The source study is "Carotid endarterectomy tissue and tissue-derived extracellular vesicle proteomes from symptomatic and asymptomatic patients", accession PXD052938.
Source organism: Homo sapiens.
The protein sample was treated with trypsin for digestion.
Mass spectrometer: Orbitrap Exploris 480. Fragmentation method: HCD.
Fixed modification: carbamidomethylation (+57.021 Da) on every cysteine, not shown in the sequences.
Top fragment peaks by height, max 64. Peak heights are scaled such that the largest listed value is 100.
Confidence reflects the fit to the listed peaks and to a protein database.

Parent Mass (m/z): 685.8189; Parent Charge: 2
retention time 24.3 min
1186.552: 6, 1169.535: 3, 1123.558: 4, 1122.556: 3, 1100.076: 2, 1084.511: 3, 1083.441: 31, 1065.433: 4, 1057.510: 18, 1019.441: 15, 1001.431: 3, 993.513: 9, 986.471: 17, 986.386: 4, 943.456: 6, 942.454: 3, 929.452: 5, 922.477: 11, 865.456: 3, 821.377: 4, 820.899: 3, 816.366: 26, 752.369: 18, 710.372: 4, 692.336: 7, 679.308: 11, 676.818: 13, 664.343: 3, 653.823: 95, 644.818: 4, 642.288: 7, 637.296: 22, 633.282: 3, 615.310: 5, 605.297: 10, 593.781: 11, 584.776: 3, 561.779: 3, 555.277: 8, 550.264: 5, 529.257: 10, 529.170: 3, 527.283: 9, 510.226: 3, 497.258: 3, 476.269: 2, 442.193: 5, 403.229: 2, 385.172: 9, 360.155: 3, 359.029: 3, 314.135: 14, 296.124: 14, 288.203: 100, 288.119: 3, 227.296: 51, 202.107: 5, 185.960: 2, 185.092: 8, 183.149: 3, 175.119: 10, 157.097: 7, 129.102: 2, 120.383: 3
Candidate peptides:
  PSEAGLHEM(ox)DIR, probability 99%
Modifications: oxidation on M9
Formula: C56H91N17O21S
Calculated mass: 1369.6296 Da
Error: -4.6 ppm
Share of listed intensity explained: 82%
Bonds covered: 11 of 11
Protein: Filamin-A (FLNA, P21333)
Specificity: one end was not made by the enzyme
Peak assignments: 175.119 -> y1 +R | 288.203 -> y2 +I | 403.229 -> y3 +D | 550.264 -> y4 +M(ox) | 679.308 -> y5 +E | 816.366 -> y6 +H | 929.452 -> y7 +L | 986.471 -> y8 +G | 1057.510 -> y9 +A | 529.257 -> y9^2 | 1186.552 -> y10 +E | 593.781 -> y10^2 | 637.296 -> y11^2 +S | 185.092 -> b2 +PS | 314.135 -> b3 +E | 385.172 -> b4 +A | 442.193 -> b5 +G | 555.277 -> b6 +L | 692.336 -> b7 +H | 821.377 -> b8 +E | 1083.441 -> b10 +M(ox)D | 615.310 -> y5-CH4SO | 752.369 -> y6-CH4SO | 865.456 -> y7-CH4SO | 922.477 -> y8-CH4SO | 993.513 -> y9-CH4SO | 497.258 -> y9-CH4SO^2 | 1122.556 -> y10-CH4SO | 1169.535 -> y10-NH3 | 561.779 -> y10-CH4SO^2 | 584.776 -> y10-H2O^2 | 605.297 -> y11-CH4SO^2 | 296.124 -> b3-H2O | 1019.441 -> b10-CH4SO | 1065.433 -> b10-H2O | 157.097 -> a2 | 527.283 -> a6 | 664.343 -> a7 | 653.823 -> prec-CH4SO^2 | 676.818 -> prec-H2O^2 | 288.119 -> int SEA | 529.170 -> int HEM(ox)D